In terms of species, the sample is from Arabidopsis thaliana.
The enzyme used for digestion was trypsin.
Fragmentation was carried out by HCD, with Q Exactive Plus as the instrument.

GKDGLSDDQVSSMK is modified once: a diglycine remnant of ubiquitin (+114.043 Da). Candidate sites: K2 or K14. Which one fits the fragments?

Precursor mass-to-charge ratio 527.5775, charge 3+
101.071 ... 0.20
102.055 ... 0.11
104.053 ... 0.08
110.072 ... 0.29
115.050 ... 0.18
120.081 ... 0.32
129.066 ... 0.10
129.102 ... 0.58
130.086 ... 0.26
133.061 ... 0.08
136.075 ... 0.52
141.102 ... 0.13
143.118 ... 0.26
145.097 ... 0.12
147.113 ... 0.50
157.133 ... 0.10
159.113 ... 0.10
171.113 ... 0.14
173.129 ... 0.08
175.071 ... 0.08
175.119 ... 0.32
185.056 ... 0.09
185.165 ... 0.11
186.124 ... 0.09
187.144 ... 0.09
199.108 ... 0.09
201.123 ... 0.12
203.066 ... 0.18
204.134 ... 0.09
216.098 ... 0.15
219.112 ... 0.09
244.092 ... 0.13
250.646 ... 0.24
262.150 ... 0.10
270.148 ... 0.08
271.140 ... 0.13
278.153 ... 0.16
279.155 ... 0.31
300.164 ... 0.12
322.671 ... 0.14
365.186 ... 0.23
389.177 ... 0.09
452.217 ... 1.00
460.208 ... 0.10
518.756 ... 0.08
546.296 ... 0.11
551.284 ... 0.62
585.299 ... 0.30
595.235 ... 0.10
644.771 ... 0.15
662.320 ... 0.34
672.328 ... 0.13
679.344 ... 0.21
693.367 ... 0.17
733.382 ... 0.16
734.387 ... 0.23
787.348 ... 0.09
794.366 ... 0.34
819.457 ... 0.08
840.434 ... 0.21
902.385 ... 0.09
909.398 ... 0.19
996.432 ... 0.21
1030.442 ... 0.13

K2 accounts for y1 at 147.113, y4 at 452.217 and y5 at 551.284, which K14 cannot do. With the modification at K2, the peptide reads GK[+114.0429]DGLSDDQVSSMK.

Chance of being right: 0.99
Marked peaks: 101.07 (Q immonium); 104.05 (M immonium); 129.10 (y1-H2O); 130.09 (y1-NH3); 143.12 (int(GL-CO)); 147.11 (y1); 171.11 (int(GL)); 173.13 (int(LS-CO)); 175.07 (int(SS)); 185.06 (int(SD-H2O)); 201.12 (int(LS)); 203.07 (int(SD)); 216.10 (int(DQ-CO)); 244.09 (int(DQ)); 278.15 (y2); 300.16 (b2); 365.19 (y3); 389.18 (y7-NH3^2); 452.22 (y4); 551.28 (y5); 585.30 (b5); 662.32 (y6-NH3); 672.33 (b6); 679.34 (y6); 787.35 (b7); 794.37 (y7); 902.39 (b8); 909.40 (y8); 996.43 (y9); 1030.44 (b9)